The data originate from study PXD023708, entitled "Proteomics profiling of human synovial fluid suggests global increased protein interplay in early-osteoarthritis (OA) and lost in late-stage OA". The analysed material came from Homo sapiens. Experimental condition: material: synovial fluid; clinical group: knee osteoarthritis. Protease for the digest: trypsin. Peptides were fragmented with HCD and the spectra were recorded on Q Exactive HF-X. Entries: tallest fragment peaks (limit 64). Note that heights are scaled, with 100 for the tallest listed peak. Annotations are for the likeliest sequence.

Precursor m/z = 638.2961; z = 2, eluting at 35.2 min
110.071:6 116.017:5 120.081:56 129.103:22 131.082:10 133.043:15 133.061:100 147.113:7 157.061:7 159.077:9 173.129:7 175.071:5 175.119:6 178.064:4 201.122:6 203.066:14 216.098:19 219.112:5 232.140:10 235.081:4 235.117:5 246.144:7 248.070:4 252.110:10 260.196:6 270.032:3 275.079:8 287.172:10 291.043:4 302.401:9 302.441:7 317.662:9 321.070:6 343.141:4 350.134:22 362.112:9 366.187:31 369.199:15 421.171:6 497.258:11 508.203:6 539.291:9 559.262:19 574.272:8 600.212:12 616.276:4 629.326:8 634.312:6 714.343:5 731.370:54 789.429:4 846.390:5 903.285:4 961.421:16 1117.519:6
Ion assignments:
mz,ion
175.119,y1 +R
232.140,y2 +G
369.199,y3 +H
497.258,y4 +Q
634.312,y5 +H
731.370,y6 +P
366.187,y6 2+
846.390,y7 +D
961.421,y8 +D
1117.519,y10 +GV
559.262,y10 2+
159.077,b2 +SA
216.098,b3 +G
714.343,y6-NH3
131.082,a2
110.071,imm. H
Leading candidate: SAGVDDPHQHGR
Probability correct: 0.99
Modifications: none
Calculated mass: 1274.5752 Da
Share of listed intensity explained: 34%
Cleavages seen: 10 of 11
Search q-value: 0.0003
Protein match: Cartilage acidic protein 1 (CRTAC1, Q9NQ79)
Observed mass: 1274.578 Da
Termini: one end was not made by the enzyme
Order not fixed by the main ion series: S1-A2